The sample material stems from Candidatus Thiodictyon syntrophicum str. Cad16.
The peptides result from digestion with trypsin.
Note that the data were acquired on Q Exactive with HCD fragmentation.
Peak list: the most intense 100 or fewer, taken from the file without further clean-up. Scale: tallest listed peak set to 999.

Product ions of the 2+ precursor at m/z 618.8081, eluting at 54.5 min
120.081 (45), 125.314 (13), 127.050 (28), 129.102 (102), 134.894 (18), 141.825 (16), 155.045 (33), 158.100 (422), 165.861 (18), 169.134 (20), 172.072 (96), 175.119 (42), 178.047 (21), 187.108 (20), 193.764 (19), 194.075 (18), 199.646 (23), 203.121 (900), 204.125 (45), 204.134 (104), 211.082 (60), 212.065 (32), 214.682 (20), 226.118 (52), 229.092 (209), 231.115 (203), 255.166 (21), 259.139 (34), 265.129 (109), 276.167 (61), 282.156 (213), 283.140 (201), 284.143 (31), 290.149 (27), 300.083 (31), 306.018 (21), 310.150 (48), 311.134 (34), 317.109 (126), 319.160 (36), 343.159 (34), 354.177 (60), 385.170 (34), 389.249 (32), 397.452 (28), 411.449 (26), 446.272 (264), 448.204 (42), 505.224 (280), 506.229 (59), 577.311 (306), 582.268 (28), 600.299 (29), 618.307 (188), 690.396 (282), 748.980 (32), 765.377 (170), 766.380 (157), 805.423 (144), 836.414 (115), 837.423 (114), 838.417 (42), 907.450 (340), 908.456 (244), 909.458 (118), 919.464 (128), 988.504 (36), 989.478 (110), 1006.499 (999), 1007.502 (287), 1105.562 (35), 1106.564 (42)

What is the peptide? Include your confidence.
{"MVSNDLMGITR": 0.99}

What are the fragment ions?
* 1006.50 = y9
* 203.12 = a2
* 577.31 = y5
* 1007.50 = y9 isotope
* 690.40 = y6
* 446.27 = y4
* 231.12 = b2
* 805.42 = y7
* 919.46 = y8
* 317.11 = int(SND)
* 989.48 = y9-17
* 276.17 = y2
* 204.13 = a2 isotope
* 1106.56 = y10 isotope
* 175.12 = y1
* 1105.56 = y10
* 343.16 = int(NDL)
* 259.14 = y2-17
* 389.25 = y3
* 290.15 = a3
* 187.11 = int(VS)
Further peaks fit a co-eluting peptide: GNGVAAFLGEDGK [z=2] - b2 172.07, y2 204.13, b3 229.09, y3 319.16, y4 448.20, y5 505.22, y6 618.31, y7 765.38, y8 836.41, y9 907.45